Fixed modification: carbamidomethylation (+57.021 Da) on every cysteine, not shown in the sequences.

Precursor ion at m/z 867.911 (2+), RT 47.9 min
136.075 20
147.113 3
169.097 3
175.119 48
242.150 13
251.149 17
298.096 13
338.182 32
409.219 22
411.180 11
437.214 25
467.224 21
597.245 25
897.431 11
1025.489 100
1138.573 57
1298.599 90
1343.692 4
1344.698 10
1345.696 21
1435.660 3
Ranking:
#1 GELHCIGATTLDEYR (prob. 99%)
PTMs: only the fixed ones
Chemical formula: C73H115N21O26S
Monoisotopic mass: 1733.8043 Da
Intensity explained: 92%
Order taken from the database: G1-L3, G7-A8, T9-D12
Explained peaks:
- Imm-Y, 136.075
- y1, 175.119
- internal-IGA, 242.150
- internal-LH, 251.149
- internal-HC, 298.096
- y2, 338.182
- a4, 409.219
- internal-LHC, 411.180
- b4, 437.214
- y3, 467.224
- b5, 597.245
- y7, 897.431
- y9, 1025.489
- y10, 1138.573
- y11, 1298.599
- y12, 1435.660

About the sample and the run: Protease used: trypsin. MS used: Q Exactive.